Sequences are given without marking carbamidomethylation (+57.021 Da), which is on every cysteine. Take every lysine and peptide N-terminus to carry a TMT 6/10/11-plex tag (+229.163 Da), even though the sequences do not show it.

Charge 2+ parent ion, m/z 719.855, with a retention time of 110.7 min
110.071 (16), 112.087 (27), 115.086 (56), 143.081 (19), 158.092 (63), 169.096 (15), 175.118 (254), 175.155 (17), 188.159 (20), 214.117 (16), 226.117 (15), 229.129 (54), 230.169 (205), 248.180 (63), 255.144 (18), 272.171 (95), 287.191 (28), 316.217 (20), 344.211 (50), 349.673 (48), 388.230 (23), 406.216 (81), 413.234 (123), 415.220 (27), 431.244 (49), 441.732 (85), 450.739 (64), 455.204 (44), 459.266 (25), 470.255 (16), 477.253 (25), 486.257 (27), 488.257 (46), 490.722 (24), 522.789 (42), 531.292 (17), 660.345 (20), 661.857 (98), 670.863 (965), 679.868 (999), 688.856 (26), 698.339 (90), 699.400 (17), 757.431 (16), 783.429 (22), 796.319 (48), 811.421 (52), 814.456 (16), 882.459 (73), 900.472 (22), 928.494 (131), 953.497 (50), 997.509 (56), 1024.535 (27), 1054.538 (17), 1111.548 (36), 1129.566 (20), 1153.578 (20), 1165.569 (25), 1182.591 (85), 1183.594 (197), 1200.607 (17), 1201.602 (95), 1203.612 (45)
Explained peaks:
m/z 112.087: R-17 immonium
m/z 115.086: internal-AA-28
m/z 143.081: internal-AA
m/z 158.092: y1-17
m/z 175.118: y1
m/z 214.117: internal-AAA
m/z 229.129: y2-17
m/z 230.169: whole tag
m/z 287.191: b1
m/z 316.217: a2
m/z 344.211: b2
m/z 388.230: y4
m/z 413.234: b3-98
m/z 459.266: y5
m/z 470.255: b4-98
m/z 670.863: prec-98(2+)
m/z 698.339: b8-98
m/z 757.431: y9
m/z 796.319: b8
m/z 811.421: b9-98
m/z 814.456: y10
m/z 882.459: b10-98
m/z 928.494: y12
m/z 953.497: b11-98
m/z 997.509: y13-98
m/z 1024.535: b12-98
m/z 1054.538: y14-98
Proposed sequence: GGS[Phospho]GGGGGLAAAAAR, probability 99%
Elemental formula: C52[13C]4H97N19[15N]O22P; Theoretical neutral mass: 1437.6928 Da; Intensity explained: 49%; Backbone bonds with an ion: 9 of 14; Precursor neutral mass: 1437.695 Da

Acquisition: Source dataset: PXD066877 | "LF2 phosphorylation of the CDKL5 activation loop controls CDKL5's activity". The biological source of the sample is Chlamydomonas reinhardtii. Recorded for this sample: method: TMT 6-plex, Q Exactive Plus. Enzymatic digestion was performed using trypsin. The peptide ions were fragmented by HCD.